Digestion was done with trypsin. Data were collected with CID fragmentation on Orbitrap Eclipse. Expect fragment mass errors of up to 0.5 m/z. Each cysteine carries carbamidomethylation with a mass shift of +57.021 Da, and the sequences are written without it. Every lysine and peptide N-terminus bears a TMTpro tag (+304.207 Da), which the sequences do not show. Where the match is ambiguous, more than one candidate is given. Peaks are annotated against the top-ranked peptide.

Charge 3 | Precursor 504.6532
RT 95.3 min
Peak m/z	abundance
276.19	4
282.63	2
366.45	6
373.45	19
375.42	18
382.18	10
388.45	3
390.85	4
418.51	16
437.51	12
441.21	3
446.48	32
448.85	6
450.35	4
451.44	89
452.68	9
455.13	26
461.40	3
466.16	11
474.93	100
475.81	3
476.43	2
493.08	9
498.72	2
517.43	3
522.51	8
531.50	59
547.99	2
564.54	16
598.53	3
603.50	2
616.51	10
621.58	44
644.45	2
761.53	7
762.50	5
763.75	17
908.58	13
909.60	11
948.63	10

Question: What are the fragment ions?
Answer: 451.44 is y1 +K | 564.54 is y2 +L | 621.58 is y3 +G | 375.42 is y4++ +Q | 448.85 is y5++ +F | 547.99 is y7++ +PT | 418.51 is b1 +I | 616.51 is b3 +PT | 382.18 is b4++ +F | 446.48 is b5++ +Q | 948.63 is b6 +G | 474.93 is b6++ | 531.50 is b7++ +L | 603.50 is y3-H2O | 598.53 is b3-H2O | 373.45 is b4-H2O++ | 437.51 is b5-H2O++ | 466.16 is b6-H2O++ | 522.51 is b7-H2O++

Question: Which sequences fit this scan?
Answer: IPTFQGLK, probability 0.99